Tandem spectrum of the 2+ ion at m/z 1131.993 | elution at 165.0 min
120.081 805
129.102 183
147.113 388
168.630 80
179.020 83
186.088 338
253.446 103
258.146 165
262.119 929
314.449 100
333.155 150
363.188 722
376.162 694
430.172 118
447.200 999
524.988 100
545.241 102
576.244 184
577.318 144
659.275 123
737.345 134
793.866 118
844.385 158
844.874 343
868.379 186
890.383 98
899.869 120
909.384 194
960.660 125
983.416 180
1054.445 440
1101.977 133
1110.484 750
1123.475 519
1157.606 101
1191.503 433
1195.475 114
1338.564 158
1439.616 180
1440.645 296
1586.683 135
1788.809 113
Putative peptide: [Carbamyl]-AFNAETFTFHADMC[Carbamidomethyl]TLSEK
Confidence: 85%
Next best: none close
Modified residues: carbamylation on the N-terminus and carbamidomethylation on C14; Molecular formula: C98H143N25O33S2; Theoretical neutral mass: 2261.9722 Da; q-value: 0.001; Precursor neutral mass: 2261.971 Da; Stretches of unproven order: A1-F2, T15-L16, S17-E18
Fragment annotation:
| m/z | ion |
|---|---|
| 147.113 | y1 |
| 363.188 | y3 |
| 577.318 | y5 |
| 737.345 | y6 |
| 868.379 | y7 |
| 983.416 | y8 |
| 1054.445 | y9 |
| 1191.503 | y10 |
| 1338.564 | y11 |
| 1439.616 | y12 |
| 1586.683 | y13 |
| 793.866 | y13++ |
| 844.385 | y14++ |
| 262.119 | b2 |
| 376.162 | b3 |
| 447.200 | b4 |
| 576.244 | b5 |
| 129.102 | y1-H2O |
| 258.146 | y2-H2O |
| 430.172 | b4-NH3 |
| 659.275 | b6-H2O |
| 1123.475 | p-NH3++ |
| 186.088 | internal NA |
| 333.155 | internal FNA |
| 120.081 | Imm-F |

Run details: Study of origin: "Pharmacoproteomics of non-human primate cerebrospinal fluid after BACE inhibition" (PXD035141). Sampled organism(s): Macaca mulatta. Recorded for this sample: material: cerebrospinal fluid. Peptides were generated by digestion with trypsin. Peptides were fragmented with HCD and the spectra were recorded on Q Exactive.